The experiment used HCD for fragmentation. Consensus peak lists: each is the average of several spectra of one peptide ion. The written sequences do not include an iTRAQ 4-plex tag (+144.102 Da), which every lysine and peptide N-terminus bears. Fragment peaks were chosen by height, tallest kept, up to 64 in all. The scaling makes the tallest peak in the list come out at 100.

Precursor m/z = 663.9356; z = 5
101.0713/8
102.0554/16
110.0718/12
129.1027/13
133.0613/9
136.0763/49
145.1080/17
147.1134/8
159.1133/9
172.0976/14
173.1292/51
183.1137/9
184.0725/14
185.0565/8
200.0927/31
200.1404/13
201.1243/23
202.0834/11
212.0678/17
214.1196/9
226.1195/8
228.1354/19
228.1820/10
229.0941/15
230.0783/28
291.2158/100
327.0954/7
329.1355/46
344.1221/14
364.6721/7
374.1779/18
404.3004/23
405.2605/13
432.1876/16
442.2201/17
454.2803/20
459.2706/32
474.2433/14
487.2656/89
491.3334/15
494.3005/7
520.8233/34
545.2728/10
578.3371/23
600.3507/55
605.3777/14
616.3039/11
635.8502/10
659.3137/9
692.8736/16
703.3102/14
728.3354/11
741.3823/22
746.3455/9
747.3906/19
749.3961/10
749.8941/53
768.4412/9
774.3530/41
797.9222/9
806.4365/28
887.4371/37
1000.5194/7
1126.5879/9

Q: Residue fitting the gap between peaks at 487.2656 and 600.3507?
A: The residue mass of leucine or isoleucine (L/I) is 113.0841, which matches the gap of 113.0851.

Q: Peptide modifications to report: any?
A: Yes, specifically oxidation on M5.

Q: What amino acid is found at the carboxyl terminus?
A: The residue is lysine (K).

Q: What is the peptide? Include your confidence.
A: DNLIM(+15.99)NNSSVNDNLLNNDDKYNSLK [secure, 99%]

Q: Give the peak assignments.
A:
m/z 136.08: imm(Y)
m/z 145.11: whole tag
m/z 173.13: int(SL-CO)
m/z 183.11: int(SL-H2O)
m/z 184.07: int(NS-H2O)
m/z 200.14: int(NL-CO)
m/z 201.12: int(SL)
m/z 202.08: int(NS)
m/z 214.12: int(VN)
m/z 228.14: int(NL)
m/z 229.09: int(NN)
m/z 230.08: int(ND)
m/z 291.22: y1
m/z 344.12: int(NDN)
m/z 374.18: b2
m/z 404.30: y2
m/z 459.27: a3
m/z 487.27: b3
m/z 491.33: y3
m/z 520.82: y6++
m/z 578.34: y7++
m/z 600.35: b4
m/z 605.38: y4
m/z 635.85: y8++
m/z 692.87: y9++
m/z 741.38: y10-NH3++
m/z 747.39: b5
m/z 749.89: y10++
m/z 768.44: y5
m/z 797.92: y11-NH3++
m/z 806.44: y11++

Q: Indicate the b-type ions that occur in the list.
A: b2, b3, b4 and b5.